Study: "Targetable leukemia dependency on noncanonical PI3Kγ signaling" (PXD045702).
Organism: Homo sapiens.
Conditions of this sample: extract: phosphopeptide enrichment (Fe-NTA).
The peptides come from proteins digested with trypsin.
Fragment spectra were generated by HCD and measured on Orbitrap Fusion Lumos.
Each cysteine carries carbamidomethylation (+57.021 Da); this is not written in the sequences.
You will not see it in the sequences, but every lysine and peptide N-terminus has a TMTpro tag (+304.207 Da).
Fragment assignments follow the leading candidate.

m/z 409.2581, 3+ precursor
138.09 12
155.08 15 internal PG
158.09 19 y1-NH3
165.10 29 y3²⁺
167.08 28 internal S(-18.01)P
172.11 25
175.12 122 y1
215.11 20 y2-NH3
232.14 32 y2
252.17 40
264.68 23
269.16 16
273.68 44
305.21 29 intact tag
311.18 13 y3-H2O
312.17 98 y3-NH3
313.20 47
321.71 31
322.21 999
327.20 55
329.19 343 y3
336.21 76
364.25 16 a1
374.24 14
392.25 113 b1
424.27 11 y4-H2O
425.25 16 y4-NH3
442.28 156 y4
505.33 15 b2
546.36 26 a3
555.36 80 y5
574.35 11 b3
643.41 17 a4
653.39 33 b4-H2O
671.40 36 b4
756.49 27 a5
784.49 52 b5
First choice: SLS(-18.01)PILPGR
Match confidence: 0.90
Mods: dehydration on S3; Chemical formula: C50[13C]7H97N13[15N]2O14; Precursor error: +0.8 ppm; Matched intensity: 50%; Bonds covered: 8 of 8; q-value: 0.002; Precursor neutral mass: 1224.752 Da